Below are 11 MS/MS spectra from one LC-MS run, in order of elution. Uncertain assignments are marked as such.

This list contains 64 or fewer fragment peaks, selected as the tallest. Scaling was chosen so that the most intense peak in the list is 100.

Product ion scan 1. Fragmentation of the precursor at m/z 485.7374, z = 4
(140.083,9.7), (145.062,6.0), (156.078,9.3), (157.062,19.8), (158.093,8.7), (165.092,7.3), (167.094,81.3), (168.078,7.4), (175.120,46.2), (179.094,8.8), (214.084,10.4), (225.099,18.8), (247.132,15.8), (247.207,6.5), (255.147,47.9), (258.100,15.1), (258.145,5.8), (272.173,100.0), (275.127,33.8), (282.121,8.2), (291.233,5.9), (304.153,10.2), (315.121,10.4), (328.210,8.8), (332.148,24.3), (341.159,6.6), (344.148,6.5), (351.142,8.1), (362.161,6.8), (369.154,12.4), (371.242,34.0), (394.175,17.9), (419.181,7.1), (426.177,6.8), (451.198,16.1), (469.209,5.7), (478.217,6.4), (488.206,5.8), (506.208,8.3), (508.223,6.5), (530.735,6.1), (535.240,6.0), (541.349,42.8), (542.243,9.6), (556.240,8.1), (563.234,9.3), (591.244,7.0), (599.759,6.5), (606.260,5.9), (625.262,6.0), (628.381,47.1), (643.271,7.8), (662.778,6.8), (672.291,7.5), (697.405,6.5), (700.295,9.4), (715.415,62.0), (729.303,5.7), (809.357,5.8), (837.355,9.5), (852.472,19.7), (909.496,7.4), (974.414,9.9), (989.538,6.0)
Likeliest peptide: [+27.9949]-ETEGADSPRPEDSGIVPR
Reliability: 25%
Other possibilities: ETEGADS[+27.9949]PRPEDSGIVPR - 5%; ET[+27.9949]EGADSPRPEDSGIVPR - 5%
Observed mass: 1938.920 Da
Assigned peaks (best match): [(272.17, "y2"), (255.15, "y2-NH3"), (628.38, "y6"), (175.12, "y1"), (541.35, "y5"), (371.24, "y3"), (700.30, "b13^2+"), (158.09, "y1-NH3"), (258.15, "int(SGI)")]

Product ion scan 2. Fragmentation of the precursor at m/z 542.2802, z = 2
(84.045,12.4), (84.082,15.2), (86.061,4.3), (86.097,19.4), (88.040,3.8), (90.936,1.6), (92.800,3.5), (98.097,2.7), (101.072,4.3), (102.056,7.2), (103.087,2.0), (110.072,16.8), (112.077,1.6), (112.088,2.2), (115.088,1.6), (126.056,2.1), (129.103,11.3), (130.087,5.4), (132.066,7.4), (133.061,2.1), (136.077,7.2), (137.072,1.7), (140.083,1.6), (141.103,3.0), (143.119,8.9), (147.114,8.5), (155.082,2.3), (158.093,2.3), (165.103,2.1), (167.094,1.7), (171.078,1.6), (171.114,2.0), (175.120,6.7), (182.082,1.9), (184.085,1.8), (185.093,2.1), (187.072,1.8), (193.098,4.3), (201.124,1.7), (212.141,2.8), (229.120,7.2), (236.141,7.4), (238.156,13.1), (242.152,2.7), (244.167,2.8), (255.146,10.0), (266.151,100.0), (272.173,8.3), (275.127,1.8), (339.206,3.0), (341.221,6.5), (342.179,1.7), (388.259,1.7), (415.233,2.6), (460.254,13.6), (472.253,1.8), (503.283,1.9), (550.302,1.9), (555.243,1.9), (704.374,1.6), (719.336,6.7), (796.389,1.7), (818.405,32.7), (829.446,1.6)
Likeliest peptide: S[-18.0106]PVVSGDTSPR
Reliability: 70%
Other possibilities: none
Observed mass: 1082.546 Da
Assigned peaks: [(266.15, "b3"), (818.41, "y8"), (460.25, "y4"), (238.16, "a3"), (255.15, "y2-NH3"), (272.17, "y2"), (719.34, "y7"), (175.12, "y1"), (88.04, "imm. D"), (158.09, "y1-NH3"), (112.09, "imm. R-NH3"), (185.09, "int(SP)"), (342.18, "y3-NH3")]

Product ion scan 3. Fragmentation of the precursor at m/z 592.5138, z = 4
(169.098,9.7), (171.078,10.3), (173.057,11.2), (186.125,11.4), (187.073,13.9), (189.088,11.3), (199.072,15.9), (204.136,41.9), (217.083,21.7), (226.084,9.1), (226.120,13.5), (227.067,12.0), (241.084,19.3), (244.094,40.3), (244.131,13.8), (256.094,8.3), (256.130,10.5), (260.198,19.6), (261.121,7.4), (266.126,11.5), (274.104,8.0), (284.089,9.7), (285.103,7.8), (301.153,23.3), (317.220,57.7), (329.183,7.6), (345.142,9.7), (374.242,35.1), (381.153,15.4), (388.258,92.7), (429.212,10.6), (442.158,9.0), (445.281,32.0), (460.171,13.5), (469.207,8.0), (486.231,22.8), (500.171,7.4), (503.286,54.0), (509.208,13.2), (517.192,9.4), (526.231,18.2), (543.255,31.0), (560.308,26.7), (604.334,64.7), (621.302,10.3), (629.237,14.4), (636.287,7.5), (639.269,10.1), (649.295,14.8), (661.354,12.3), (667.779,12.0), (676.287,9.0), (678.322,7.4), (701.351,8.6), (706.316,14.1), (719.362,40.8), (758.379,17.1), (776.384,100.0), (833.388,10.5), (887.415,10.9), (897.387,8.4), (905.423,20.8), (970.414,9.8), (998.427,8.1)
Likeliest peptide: [+57.0215]-KDQGGYTM[+15.9949]HQDQEGDTDAGLK
Reliability: 65%
Other possibilities: K[+57.0215]DQGGYTM[+15.9949]HQDQEGDTDAGLK - 5%
Observed mass: 2366.026 Da
Assigned peaks (best match): [(776.38, "y8"), (388.26, "y4"), (604.33, "y6"), (317.22, "y3"), (503.29, "y5"), (719.36, "y7"), (244.09, "int(DQ)"), (543.26, "b5"), (301.15, "b2"), (486.23, "b4"), (217.08, "int(DT)"), (905.42, "y9"), (260.20, "y2"), (526.23, "b5-NH3"), (758.38, "y8-H2O"), (199.07, "int(DT-H2O)"), (381.15, "int(HQD)"), (706.32, "b6"), (187.07, "int(EG)"), (667.78, "b11^2+"), (266.13, "int(HQ)"), (186.13, "b1"), (189.09, "int(DT-CO)"), (173.06, "int(GD)"), (887.42, "y9-H2O"), (429.21, "b3"), (345.14, "int(TDAG)"), (701.35, "y7-H2O"), (256.09, "int(GDT-H2O)"), (469.21, "b4-NH3"), (274.10, "int(GDT)"), (285.10, "int(M[+15.9949]H)"), (678.32, "a6")]

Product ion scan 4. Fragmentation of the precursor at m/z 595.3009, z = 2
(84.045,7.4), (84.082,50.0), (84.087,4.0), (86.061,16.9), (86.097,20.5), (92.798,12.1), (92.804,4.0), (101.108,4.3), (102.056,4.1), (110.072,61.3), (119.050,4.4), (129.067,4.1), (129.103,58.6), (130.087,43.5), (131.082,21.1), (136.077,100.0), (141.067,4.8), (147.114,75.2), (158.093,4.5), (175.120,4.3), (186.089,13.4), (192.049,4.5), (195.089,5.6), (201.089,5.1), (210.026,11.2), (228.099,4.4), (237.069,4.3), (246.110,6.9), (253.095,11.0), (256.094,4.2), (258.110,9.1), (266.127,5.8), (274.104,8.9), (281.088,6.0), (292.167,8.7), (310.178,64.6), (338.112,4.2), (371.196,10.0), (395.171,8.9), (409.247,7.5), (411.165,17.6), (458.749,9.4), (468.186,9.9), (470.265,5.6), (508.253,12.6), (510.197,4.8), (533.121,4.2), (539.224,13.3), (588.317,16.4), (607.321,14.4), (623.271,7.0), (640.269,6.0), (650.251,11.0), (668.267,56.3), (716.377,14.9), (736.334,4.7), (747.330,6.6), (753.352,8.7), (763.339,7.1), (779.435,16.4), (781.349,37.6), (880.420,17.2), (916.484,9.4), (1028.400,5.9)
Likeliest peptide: [+57.0215]-TDHGAEIVYK
Reliability: 55%
Other possibilities: TD[+57.0215]HGAEIVYK - 15%
Observed mass: 1188.587 Da
Assigned peaks (best match): [(136.08, "imm. Y"), (147.11, "y1"), (310.18, "y2"), (110.07, "imm. H"), (129.10, "y1-H2O"), (668.27, "b6"), (84.08, "imm. K-NH3"), (130.09, "y1-NH3"), (781.35, "b7"), (131.08, "a1"), (86.10, "imm. L/I"), (411.17, "b3"), (880.42, "b8"), (779.44, "y7"), (539.22, "b5"), (650.25, "b6-H2O"), (253.10, "int(DH)"), (371.20, "int(GAEI)"), (468.19, "b4"), (458.75, "y8^2+"), (258.11, "int(GAE)"), (274.10, "b2"), (395.17, "int(HGAE)"), (753.35, "a7"), (292.17, "y2-H2O"), (409.25, "y3"), (84.05, "imm. E-H2O"), (763.34, "b7-H2O"), (246.11, "a2"), (640.27, "a6"), (266.13, "int(HGA)"), (195.09, "int(HG)"), (201.09, "int(AE)"), (101.11, "imm. K"), (256.09, "b2-H2O"), (102.06, "imm. E"), (129.07, "int(GA)")]

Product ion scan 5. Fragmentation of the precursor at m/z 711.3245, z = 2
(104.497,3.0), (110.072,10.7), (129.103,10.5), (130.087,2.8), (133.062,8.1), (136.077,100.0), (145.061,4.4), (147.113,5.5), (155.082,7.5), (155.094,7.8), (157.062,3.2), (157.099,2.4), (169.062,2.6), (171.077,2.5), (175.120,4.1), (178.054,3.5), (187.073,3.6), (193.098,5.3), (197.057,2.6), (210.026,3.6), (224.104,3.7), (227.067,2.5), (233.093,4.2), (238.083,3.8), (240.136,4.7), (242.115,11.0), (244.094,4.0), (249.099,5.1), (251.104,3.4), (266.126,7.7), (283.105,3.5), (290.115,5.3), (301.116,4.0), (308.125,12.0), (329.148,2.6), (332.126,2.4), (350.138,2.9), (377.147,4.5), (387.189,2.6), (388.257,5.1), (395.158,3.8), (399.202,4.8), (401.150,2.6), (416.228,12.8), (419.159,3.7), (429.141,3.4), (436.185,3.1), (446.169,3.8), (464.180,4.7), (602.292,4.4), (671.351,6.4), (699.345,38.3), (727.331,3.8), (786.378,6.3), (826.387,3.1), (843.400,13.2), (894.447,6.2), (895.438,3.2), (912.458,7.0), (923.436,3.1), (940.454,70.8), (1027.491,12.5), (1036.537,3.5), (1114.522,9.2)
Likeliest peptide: SGYSSPGSPGT[+27.9949]PGSR
Reliability: 85%
Other possibilities: none
Mass error: +8.8 ppm | Intensity explained: 68% | Observed mass: 1420.634 Da
Assigned peaks: [(136.08, "imm. Y"), (940.45, "y10"), (699.35, "y7"), (843.40, "y9"), (416.23, "y4"), (1027.49, "y11"), (308.13, "b3"), (242.12, "int(SPG)"), (1114.52, "y12"), (155.08, "int(PG)"), (786.38, "y8"), (290.12, "b3-H2O"), (399.20, "y4-NH3"), (464.18, "b5-H2O"), (377.15, "b4-H2O"), (602.29, "y6"), (145.06, "b2"), (233.09, "int(YS-H2O)"), (175.12, "y1"), (395.16, "b4"), (224.10, "int(SPG-H2O)"), (187.07, "int(GT[+27.9949])"), (251.10, "int(YS)"), (923.44, "y10-NH3"), (169.06, "int(GT[+27.9949]-H2O)"), (329.15, "int(SSPG)")]

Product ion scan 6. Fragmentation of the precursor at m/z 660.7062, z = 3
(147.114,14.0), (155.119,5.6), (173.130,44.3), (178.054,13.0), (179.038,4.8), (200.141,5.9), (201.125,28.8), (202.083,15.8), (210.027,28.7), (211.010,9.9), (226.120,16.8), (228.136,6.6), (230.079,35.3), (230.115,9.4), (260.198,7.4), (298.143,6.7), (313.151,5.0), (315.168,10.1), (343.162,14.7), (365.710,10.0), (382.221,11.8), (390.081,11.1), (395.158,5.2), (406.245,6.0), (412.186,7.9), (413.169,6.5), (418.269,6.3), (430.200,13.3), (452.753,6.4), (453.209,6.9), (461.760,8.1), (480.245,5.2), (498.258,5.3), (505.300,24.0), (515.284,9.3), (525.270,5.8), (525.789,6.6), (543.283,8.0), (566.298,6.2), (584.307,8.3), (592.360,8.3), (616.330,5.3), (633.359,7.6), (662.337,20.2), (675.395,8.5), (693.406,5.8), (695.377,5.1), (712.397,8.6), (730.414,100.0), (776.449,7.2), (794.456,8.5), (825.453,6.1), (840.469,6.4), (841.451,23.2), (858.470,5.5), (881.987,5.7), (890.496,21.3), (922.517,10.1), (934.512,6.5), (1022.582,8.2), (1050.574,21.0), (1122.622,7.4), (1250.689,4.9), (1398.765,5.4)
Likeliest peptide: LSPQRPLTTQQPQSGTLK
Reliability: 99%
Other possibilities: none
Mass error: +8.5 ppm | Intensity explained: 52% | Observed mass: 1979.097 Da
Assigned peaks: [(730.41, "y7"), (173.13, "a2"), (201.13, "b2"), (505.30, "y5"), (841.45, "y8-NH3"), (890.50, "y16^2+"), (226.12, "int(PQ)"), (147.11, "y1"), (382.22, "int(PQR)"), (365.71, "y7^2+"), (230.12, "int(TQ)"), (712.40, "y7-H2O"), (592.36, "int(PQRPL)"), (584.31, "int(PQSGTL)"), (633.36, "y6"), (260.20, "y2"), (1122.62, "b10"), (840.47, "y8-H2O"), (418.27, "y4"), (693.41, "int(PQRPLT)"), (881.99, "y16-NH3^2+"), (858.47, "y8"), (1398.77, "y13"), (616.33, "y6-NH3"), (313.15, "int(SPQ)"), (1250.69, "b11")]

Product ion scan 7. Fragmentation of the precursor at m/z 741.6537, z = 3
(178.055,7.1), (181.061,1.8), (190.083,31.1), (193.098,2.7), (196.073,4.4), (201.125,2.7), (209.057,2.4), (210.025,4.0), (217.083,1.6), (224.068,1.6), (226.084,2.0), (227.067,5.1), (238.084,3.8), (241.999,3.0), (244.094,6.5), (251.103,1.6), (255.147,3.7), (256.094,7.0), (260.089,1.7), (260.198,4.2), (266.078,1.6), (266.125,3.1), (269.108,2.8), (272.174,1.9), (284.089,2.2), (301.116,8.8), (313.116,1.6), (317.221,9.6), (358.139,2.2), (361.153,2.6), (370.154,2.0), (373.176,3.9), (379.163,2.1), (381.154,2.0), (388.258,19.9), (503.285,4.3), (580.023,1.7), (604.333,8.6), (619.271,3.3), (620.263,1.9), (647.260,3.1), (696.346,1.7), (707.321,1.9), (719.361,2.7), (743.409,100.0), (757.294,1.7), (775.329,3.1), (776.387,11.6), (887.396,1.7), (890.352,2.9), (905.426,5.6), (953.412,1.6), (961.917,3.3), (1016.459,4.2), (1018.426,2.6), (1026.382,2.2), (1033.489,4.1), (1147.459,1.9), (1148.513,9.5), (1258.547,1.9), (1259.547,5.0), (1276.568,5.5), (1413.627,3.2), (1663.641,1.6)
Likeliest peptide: DQGGYTM[+57.0215]HQDQEGDTDAGLK
Reliability: 65%
Other possibilities: none
Observed mass: 2221.939 Da
Assigned peaks: [(388.26, "y4"), (776.39, "y8"), (317.22, "y3"), (1148.51, "y11"), (301.12, "b3"), (604.33, "y6"), (244.09, "b2"), (905.43, "y9"), (1276.57, "y12"), (227.07, "b2-NH3"), (1259.55, "y12-NH3"), (503.29, "y5"), (260.20, "y2"), (1016.46, "y10-NH3"), (1033.49, "y10"), (961.92, "y17^2+"), (1413.63, "y13"), (719.36, "y7"), (358.14, "b4"), (284.09, "b3-NH3"), (379.16, "int(GGYT)"), (226.08, "b2-H2O"), (381.15, "int(HQD)"), (707.32, "y13^2+"), (953.41, "y17-NH3^2+")]

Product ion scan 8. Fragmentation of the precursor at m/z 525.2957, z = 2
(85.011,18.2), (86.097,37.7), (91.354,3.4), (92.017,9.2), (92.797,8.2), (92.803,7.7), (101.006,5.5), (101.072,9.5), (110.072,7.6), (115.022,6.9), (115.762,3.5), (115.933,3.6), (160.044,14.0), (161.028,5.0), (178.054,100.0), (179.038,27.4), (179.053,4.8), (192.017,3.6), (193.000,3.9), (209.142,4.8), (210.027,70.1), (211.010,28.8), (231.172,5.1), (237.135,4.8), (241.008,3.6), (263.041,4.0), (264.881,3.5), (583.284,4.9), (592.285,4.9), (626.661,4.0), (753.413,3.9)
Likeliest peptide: HVPGGGSVQIV
Reliability: 60%
Other possibilities: none
Observed mass: 1048.577 Da
Assigned peaks: [(86.10, "imm. L/I"), (101.07, "imm. Q"), (110.07, "imm. H"), (231.17, "y2"), (592.29, "b7"), (209.14, "a2"), (237.14, "b2")]

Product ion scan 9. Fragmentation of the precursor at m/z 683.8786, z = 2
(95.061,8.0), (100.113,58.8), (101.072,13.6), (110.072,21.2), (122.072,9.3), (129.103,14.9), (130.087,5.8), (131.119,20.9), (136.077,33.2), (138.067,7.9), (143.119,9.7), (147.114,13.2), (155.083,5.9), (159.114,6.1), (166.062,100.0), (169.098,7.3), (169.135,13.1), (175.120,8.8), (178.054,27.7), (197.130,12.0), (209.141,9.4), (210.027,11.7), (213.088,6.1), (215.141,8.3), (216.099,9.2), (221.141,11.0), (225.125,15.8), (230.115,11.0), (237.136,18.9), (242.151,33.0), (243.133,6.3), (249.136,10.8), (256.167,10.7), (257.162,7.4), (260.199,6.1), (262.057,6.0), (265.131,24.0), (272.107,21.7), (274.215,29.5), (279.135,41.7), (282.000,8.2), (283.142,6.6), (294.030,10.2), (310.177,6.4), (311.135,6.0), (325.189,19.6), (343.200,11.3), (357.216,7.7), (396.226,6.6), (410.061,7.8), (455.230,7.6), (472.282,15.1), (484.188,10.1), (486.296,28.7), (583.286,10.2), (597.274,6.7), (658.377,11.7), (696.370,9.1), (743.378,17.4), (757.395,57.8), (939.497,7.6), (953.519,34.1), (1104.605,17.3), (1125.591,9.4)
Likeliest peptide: LQTAPVPM[+57.0215]PDLK
Reliability: 70%
Other possibilities: none
Observed mass: 1365.743 Da
Assigned peaks: [(757.40, "y6"), (953.52, "y8"), (242.15, "b2"), (325.19, "b3-H2O"), (225.13, "b2-NH3"), (472.28, "y4"), (129.10, "y1-H2O"), (101.07, "imm. Q"), (147.11, "y1"), (343.20, "b3"), (357.22, "y3-H2O"), (396.23, "b4-H2O"), (260.20, "y2"), (130.09, "y1-NH3")]

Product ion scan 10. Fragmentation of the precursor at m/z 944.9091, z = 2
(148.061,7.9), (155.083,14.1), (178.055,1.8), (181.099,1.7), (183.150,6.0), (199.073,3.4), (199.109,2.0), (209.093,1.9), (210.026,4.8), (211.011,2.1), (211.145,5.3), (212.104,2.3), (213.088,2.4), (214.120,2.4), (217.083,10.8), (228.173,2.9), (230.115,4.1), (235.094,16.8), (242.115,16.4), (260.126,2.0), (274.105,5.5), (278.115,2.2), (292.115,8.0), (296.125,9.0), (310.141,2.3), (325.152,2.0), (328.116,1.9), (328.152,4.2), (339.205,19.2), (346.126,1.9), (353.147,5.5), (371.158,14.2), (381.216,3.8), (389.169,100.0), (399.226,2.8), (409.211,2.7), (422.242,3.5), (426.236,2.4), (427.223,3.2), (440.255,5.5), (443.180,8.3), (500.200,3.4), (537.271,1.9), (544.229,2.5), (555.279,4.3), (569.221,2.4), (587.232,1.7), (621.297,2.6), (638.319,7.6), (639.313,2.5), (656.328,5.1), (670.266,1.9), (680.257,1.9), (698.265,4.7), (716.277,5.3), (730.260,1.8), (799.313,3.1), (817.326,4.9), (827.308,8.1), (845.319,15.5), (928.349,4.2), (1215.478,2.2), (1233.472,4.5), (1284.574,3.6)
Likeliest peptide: ESPLQTPTEDGSEEPGSE
Reliability: 90%
Other possibilities: none
Mass error: +9.5 ppm | Intensity explained: 77% | Observed mass: 1887.804 Da
Assigned peaks: [(389.17, "y4"), (339.21, "int(PLQ)"), (235.09, "y2"), (242.12, "int(PGS)"), (371.16, "y4-H2O"), (155.08, "int(PG)"), (217.08, "b2"), (296.13, "b3-H2O"), (443.18, "int(PTED)"), (292.12, "y3"), (148.06, "y1"), (638.32, "b6-H2O"), (183.15, "int(PL-CO)"), (440.26, "int(PLQT)"), (274.11, "y3-H2O"), (211.15, "int(PL)"), (716.28, "y7-H2O"), (656.33, "b6"), (1233.47, "y12"), (555.28, "b5"), (328.15, "int(PTE)"), (230.12, "int(QT)"), (199.07, "b2-H2O"), (500.20, "y5-H2O"), (427.22, "b4"), (399.23, "a4"), (409.21, "b4-H2O"), (426.24, "int(SPLQ)"), (212.10, "int(QT-H2O)"), (310.14, "int(PTE-H2O)"), (1215.48, "y12-H2O"), (199.11, "int(TP)"), (328.12, "int(TED-H2O)"), (346.13, "int(TED)"), (537.27, "b5-H2O"), (587.23, "int(PTEDGS)"), (181.10, "int(TP-H2O)")]

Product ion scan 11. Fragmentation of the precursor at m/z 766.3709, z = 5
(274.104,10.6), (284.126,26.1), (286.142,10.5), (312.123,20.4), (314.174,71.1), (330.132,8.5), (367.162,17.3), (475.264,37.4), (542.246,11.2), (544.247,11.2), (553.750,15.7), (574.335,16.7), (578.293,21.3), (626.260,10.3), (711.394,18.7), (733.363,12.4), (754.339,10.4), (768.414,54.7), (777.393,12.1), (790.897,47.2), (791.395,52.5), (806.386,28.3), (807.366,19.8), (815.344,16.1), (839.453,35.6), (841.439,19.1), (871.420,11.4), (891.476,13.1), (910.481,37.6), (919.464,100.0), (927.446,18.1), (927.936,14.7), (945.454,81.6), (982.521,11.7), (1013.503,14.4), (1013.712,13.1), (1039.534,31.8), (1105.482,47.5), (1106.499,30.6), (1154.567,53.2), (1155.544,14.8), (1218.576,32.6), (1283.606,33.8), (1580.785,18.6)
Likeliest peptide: AAAQPHTEIPEGTTAEEAGIGDTPSLEDEAAGHVTQAR
Reliability: 90%
Other possibilities: none
Mass error: +7.8 ppm | Intensity explained: 63% | Observed mass: 3826.818 Da
Assigned peaks: [(919.46, "b9"), (768.41, "y7"), (1154.57, "y11"), (791.40, "y15^2+ iso1"), (790.90, "y15^2+"), (910.48, "y9"), (475.26, "y4"), (839.45, "y8"), (1283.61, "y12"), (1218.58, "b37^3+"), (1039.53, "y10"), (806.39, "b8"), (284.13, "int(PEG)"), (578.29, "int(PHTEI)"), (312.12, "int(AEE-H2O)"), (711.39, "y6"), (1580.79, "y15"), (927.45, "y18^2+"), (574.34, "y5"), (891.48, "a9"), (733.36, "y14-H2O^2+"), (542.25, "int(PSLED)"), (274.10, "int(GDT)"), (286.14, "int(IGD)"), (330.13, "int(AEE)")]

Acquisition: Derived from Homo sapiens. Conditions of this sample: material: postmortem brain; clinical group: progressive supranuclear palsy; treatment: pull-down with T18 anti-misfolded tau antibody. The protein sample was treated with trypsin for digestion. Instrument: Q Exactive; fragmentation: HCD.